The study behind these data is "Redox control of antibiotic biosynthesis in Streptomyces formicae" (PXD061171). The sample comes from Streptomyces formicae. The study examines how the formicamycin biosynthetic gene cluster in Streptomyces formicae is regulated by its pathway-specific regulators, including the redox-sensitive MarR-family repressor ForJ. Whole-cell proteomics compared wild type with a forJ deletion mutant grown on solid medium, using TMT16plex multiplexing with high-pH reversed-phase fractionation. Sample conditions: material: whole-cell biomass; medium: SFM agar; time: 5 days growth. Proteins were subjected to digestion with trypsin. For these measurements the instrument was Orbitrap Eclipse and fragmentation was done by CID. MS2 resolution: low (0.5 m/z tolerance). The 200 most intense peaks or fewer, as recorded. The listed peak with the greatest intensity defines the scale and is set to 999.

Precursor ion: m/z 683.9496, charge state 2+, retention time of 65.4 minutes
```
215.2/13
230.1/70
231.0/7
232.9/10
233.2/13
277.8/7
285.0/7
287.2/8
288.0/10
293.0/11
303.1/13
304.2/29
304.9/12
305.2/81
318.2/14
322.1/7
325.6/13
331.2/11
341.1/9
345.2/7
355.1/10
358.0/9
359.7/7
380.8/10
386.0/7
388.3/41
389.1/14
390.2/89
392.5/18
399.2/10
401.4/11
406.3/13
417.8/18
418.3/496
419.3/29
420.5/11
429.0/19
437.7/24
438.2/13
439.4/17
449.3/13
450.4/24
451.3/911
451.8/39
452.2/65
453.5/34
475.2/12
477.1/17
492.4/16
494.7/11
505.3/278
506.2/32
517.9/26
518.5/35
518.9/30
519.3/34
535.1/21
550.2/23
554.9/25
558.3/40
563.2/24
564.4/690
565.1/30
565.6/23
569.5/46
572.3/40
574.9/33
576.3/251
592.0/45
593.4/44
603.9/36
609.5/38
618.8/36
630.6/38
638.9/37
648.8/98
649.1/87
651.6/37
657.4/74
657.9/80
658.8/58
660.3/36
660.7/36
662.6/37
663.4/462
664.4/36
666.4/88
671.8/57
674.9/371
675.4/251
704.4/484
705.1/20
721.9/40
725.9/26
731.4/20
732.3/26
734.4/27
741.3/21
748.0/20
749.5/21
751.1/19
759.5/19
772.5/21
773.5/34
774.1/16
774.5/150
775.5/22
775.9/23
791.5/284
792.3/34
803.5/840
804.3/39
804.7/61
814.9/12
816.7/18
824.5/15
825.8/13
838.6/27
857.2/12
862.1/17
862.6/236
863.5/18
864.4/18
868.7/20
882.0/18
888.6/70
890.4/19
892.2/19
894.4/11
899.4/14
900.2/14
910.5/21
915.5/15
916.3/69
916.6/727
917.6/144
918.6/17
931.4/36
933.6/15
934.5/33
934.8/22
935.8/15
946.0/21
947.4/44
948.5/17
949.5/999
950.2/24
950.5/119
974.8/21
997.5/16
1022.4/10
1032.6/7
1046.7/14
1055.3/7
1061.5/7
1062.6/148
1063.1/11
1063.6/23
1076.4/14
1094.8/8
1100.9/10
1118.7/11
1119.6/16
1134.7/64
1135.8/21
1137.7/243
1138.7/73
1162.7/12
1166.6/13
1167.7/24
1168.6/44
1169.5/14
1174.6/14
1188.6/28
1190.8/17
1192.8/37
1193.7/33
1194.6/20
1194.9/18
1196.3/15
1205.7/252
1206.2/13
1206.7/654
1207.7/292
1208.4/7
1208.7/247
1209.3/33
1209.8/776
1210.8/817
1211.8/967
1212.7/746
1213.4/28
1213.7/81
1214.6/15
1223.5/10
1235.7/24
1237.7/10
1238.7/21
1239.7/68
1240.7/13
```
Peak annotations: [(451.3, "y1"), (564.4, "y2"), (663.4, "y3"), (791.5, "y4"), (862.6, "y5"), (949.5, "y6"), (418.3, "b1"), (505.3, "b2"), (576.3, "b3"), (704.4, "b4"), (803.5, "b5"), (916.6, "b6"), (774.5, "y4-NH3"), (558.3, "b3-H2O"), (390.2, "a1"), (888.6, "a6"), (674.9, "parent-H2O 2+"), (419.3, "b1 isotope"), (506.2, "b2 isotope"), (664.4, "y3 isotope"), (863.5, "y5 isotope"), (917.6, "b6 isotope")]
Match: [TMTpro]-LSAQVIK[TMTpro] (0.99)
Modified residues: a TMTpro tag on the N-terminus and a TMTpro tag on K7; Matched intensity: 44%; Bond coverage: 6 of 6; Protein match: TldD family protein, Actinobacterial subgroup (KY5_1721, A0A291Q4W2); Species: Streptomyces formicae